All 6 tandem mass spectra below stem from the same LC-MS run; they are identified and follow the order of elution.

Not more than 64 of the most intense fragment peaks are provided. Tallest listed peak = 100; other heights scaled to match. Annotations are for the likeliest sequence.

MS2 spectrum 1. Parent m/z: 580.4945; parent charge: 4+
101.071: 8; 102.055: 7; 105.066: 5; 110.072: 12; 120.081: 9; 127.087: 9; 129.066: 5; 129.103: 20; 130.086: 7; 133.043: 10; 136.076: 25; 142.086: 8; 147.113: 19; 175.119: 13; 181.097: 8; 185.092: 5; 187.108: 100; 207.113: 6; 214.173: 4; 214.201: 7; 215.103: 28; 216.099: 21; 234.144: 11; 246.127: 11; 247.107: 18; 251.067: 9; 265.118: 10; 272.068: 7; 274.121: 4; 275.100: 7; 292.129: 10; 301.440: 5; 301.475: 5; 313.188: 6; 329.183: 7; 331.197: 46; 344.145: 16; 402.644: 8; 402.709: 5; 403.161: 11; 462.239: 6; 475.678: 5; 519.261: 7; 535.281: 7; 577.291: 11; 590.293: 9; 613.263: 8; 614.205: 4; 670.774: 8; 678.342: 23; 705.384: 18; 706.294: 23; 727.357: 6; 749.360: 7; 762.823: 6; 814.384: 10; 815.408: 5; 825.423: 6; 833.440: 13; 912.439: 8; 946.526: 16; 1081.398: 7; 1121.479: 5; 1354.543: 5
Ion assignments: 147.113 y1, 234.144 y2, 331.197 y3, 462.239 y4, 519.261 y5, 590.293 y6, 727.357 y7, 814.384 y8, 613.263 y11++, 670.774 y12++, 706.294 y13++, 215.103 b2, 344.145 b3, 129.103 y1-H2O, 130.086 y1-NH3, 313.188 y3-H2O, 187.108 a2, 129.066 internal AG, 185.092 internal PS, 246.127 internal C[Carbamidomethyl]I-CO, 274.121 internal C[Carbamidomethyl]I, 292.129 internal YQ, 101.071 imm Q, 102.055 imm E, 110.072 imm H, 133.043 imm C(cam), 136.076 imm Y
Top candidate: DVEYQC[Carbamidomethyl]IADNC[Carbamidomethyl]HSHAGMPSK
Assignment confidence: confident
Modified residues: carbamidomethylation on C6 and carbamidomethylation on C11 | Formula: C94H143N29O34S3 | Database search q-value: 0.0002 | Residues the ladder does not order: D1-V2, Y4-I7, N10-H12
Probably mixed in: SQLQGLSVSSR, charge 2, m/z 581.31; its peaks: 175.119 y1, 216.099 b2, 329.183 b3, 535.281 y5, 705.384 y7, 946.526 y9

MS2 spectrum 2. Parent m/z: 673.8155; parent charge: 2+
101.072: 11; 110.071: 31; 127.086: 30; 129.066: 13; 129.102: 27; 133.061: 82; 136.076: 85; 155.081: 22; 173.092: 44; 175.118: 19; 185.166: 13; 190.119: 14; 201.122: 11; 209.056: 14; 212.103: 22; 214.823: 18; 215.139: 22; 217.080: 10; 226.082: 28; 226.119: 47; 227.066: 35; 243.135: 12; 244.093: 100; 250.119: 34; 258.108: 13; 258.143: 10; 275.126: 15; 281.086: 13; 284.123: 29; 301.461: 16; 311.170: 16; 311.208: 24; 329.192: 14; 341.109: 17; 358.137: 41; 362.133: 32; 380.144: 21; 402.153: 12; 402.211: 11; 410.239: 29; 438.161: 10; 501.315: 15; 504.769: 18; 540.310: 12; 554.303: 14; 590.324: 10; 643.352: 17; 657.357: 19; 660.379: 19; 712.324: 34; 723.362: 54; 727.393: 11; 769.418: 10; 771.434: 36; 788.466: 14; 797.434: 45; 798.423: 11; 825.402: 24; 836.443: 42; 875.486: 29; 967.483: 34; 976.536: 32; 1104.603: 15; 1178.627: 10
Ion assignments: 175.118 y1, 723.362 y7, 836.443 y8, 967.483 y9, 217.080 b2, 380.144 b3, 362.133 b3-H2O, 136.076 imm Y
Top candidate: DTYMLSSTVSSR
Assignment confidence: fairly confident
Modified residues: none | Formula: C55H91N15O22S | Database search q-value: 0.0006 | Residues the ladder does not order: D1-T2, S6-S11
Probably mixed in: LEQTSSSLAAALR, charge 2, m/z 673.87; its peaks: 243.135 b2, 501.315 y5, 875.486 y9, 976.536 y10, 1104.603 y11

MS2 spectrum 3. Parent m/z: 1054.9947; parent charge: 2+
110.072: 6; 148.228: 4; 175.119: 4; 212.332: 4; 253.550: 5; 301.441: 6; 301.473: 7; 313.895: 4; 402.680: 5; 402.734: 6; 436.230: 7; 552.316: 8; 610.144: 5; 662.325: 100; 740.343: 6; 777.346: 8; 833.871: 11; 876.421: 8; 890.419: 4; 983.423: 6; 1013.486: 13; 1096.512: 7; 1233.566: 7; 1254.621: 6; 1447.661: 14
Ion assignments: 175.119 y1, 436.230 y3, 662.325 y5, 777.346 y6, 876.421 y7, 1013.486 y8, 1254.621 y10, 833.871 y13++, 890.419 y14++, 740.343 b6, 983.423 b8, 1096.512 b9, 1233.566 b10, 1447.661 b12, 110.072 imm H
Top candidate: LSELHC[Carbamidomethyl]DQLHVDPENFR
Assignment confidence: confident
Modified residues: carbamidomethylation on C6 | Formula: C90H137N27O30S | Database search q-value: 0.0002 | Residues the ladder does not order: L1-E3, H5-C6, P13-E14, N15-F16

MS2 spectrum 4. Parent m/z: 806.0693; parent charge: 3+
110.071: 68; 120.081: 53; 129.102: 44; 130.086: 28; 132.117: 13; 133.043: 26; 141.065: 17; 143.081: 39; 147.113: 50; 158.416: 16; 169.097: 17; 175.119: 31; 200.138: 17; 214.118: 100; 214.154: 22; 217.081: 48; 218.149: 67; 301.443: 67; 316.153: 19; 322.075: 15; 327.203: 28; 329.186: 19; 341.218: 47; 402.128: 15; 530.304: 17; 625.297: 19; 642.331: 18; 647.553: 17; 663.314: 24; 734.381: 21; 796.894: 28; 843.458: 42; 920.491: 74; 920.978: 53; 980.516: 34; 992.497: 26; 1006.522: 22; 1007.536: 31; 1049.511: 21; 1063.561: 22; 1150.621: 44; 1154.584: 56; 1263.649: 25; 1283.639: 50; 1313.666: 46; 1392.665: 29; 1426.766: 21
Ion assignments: 175.119 y1, 530.304 y5, 843.458 y8, 980.516 y9, 1150.621 y11, 1426.766 y13, 920.491 y18++, 217.081 b2, 316.153 b3, 642.331 y6-NH3, 110.071 imm H, 133.043 imm C(cam)
Top candidate: TDVC[Carbamidomethyl]TPGGTTIYGLHALEQGGLR
Assignment confidence: fairly confident
Modified residues: carbamidomethylation on C4 | Formula: C103H166N30O35S | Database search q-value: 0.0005 | Protein match: Pyrroline-5-carboxylate reductase (PYCR3, A0A8D0PAM0) | Position in protein: 238-260 | Residues the ladder does not order: T1-D2, C4-T5, P6-T10, I11-Y12, G13-L14, A16-E18, Q19-L22

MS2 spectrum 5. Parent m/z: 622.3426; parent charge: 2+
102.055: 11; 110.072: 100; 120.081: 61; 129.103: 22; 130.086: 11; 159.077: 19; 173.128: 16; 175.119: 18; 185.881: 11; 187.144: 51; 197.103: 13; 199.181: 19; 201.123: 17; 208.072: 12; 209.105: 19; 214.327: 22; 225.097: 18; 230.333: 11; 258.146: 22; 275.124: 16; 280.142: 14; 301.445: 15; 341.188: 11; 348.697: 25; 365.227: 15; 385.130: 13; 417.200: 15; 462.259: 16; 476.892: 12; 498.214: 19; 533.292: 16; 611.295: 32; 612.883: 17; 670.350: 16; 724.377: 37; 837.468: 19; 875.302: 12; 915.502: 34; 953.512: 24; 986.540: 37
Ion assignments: 175.119 y1, 915.502 y8, 986.540 y9, 159.077 b2, 258.146 b3, 724.377 b8-H2O
Top candidate: TGVAGGLWDVLR
Assignment confidence: fairly confident
Modified residues: none | Formula: C56H90N16O16 | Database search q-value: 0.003 | Residues the ladder does not order: T1-G2, G5-L11
Probably mixed in: LLSHC[Carbamidomethyl]LLVTLAAHHPDDFNPSVHASLDK, charge 5, m/z 622.32; its peaks: 462.259 y4, 533.292 y5, 611.295 b5, 670.350 y6, 837.468 b7, 953.512 y9

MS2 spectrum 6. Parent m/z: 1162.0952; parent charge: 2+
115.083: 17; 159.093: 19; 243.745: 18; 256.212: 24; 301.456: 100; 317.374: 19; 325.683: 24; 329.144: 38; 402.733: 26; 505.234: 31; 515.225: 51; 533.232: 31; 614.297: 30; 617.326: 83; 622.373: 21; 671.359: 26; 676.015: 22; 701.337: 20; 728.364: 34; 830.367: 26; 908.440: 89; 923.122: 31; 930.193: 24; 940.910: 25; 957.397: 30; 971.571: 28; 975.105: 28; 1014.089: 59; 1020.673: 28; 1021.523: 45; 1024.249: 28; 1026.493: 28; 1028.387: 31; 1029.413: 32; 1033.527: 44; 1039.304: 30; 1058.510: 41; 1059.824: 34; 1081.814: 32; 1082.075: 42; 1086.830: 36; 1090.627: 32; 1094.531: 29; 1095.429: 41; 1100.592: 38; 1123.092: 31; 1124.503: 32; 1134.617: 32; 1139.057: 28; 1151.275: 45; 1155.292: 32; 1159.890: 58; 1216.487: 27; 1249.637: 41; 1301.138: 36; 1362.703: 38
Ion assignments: 617.326 y6, 908.440 y8, 1021.523 y9, 1134.617 y10, 1249.637 y11, 1362.703 y12, 533.232 b5, 728.364 y7-NH3, 329.144 b4-H2O, 515.225 b5-H2O, 614.297 b6-H2O, 830.367 b8-H2O, 505.234 a5, 159.093 imm W
Top candidate: SGTTWVSEILDLIYQGGDLQK
Assignment confidence: fairly confident
Modified residues: none | Formula: C104H163N25O35 | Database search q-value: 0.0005 | Residues the ladder does not order: S1-W5, V6-I9, Y14-Q15, G16-K21

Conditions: The sample was prepared from Sus scrofa domesticus. Proteins were proteolysed with trypsin. Instrument and fragmentation method: Q Exactive HF, HCD.